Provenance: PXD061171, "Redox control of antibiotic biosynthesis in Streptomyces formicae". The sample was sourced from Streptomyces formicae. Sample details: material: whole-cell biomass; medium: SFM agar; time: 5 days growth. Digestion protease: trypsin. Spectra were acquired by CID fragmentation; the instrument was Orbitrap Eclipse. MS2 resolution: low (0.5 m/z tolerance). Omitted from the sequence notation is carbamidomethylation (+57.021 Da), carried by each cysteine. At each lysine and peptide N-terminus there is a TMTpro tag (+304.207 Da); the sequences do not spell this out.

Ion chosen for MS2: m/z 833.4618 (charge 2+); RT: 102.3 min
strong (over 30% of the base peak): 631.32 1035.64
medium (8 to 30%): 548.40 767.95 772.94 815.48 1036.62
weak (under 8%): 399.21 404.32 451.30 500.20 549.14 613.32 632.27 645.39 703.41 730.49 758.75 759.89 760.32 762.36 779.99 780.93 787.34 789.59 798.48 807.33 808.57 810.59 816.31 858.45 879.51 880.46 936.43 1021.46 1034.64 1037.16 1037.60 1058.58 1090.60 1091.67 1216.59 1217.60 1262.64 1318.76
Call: VAGIYAGVPWDTI (prob. 99%)
Mods: only the fixed ones
Calculated mass: 1664.9098 Da
Intensity explained: 69%
Bond coverage: 6 of 12
Organism: Streptomyces formicae
Neutral mass: 1664.909 Da
Order taken from the database: A2-I4, G7-V8, P9-W10, D11-I13
Labelled peaks:
y5-H2O	613.32
y5	631.32
y5 isotope	632.27
b4	645.39
y7	787.34
b5	808.57
y8	858.45
b6	879.51
b6 isotope	880.46
y9	1021.46
b8	1035.64
b8 isotope	1036.62
y12	1262.64
b10	1318.76